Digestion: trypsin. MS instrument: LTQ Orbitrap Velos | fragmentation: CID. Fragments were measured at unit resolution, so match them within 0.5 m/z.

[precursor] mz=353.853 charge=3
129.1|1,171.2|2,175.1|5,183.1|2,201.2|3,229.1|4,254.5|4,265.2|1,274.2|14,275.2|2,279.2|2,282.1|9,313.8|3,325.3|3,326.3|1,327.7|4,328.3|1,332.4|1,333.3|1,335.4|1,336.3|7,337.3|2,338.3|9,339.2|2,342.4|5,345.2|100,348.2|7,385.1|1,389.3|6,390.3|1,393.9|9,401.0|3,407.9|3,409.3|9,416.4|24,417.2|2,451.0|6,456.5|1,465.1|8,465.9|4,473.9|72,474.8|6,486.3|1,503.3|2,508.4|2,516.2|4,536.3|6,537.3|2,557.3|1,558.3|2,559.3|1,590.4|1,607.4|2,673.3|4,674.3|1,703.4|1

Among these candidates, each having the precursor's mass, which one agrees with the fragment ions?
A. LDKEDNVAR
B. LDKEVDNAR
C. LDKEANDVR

C, peptide LDKEANDVR.

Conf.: 99%
Identified fragments: 175.1 (y1) | 201.2 (a2) | 229.1 (b2) | 274.2 (y2) | 336.3 (b6 2+) | 389.3 (y3) | 390.3 (y3 iso1) | 393.9 (b7 2+) | 416.4 (y7 2+) | 473.9 (y8 2+)